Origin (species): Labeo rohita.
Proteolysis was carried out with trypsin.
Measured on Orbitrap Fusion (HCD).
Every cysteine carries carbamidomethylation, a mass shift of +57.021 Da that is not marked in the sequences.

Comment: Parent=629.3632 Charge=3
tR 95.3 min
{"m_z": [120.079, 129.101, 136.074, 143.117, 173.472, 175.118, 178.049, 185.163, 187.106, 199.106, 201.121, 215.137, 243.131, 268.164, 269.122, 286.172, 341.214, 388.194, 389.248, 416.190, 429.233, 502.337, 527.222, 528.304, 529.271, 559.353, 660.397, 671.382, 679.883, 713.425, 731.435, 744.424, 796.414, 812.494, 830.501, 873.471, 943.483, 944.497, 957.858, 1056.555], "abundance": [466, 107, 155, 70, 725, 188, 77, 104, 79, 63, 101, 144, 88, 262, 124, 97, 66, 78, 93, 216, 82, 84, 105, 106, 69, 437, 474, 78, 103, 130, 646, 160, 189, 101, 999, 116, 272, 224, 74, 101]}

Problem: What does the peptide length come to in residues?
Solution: Its length is 18 residues.

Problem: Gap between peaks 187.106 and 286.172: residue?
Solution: Gap 99.066: valine (V), residue mass 99.068.

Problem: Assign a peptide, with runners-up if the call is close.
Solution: VSVIEPGNFIVATGILTR
Estimated confidence: very strong

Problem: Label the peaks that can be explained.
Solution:
830.50: y8
731.44: y7
660.40: y6
120.08: Imm-F
559.35: y5
943.48: b9
268.16: b3-H2O
416.19: internal-PGNF
796.41: b8
175.12: y1
215.14: internal-LT
713.43: y7-H2O
269.12: internal-PGN
528.30: b5
679.88: y13(2+)
812.49: y8-H2O
1056.56: b10
286.17: b3
389.25: y3
243.13: internal-IE
502.34: y4
429.23: internal-SVIE
187.11: b2
671.38: y13-NH3(2+)
529.27: internal-PGNFI

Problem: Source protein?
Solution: D-beta-hydroxybutyrate mitochondrial-like protein (ROHU_029797, A0A498LTZ8), residues 250 to 267; number of other genes with the same peptide: 1.

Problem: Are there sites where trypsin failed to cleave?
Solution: Missed sites: 0.

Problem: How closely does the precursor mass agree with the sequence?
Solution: The mass error is +0.3 ppm, as the calculated m/z is 629.3630.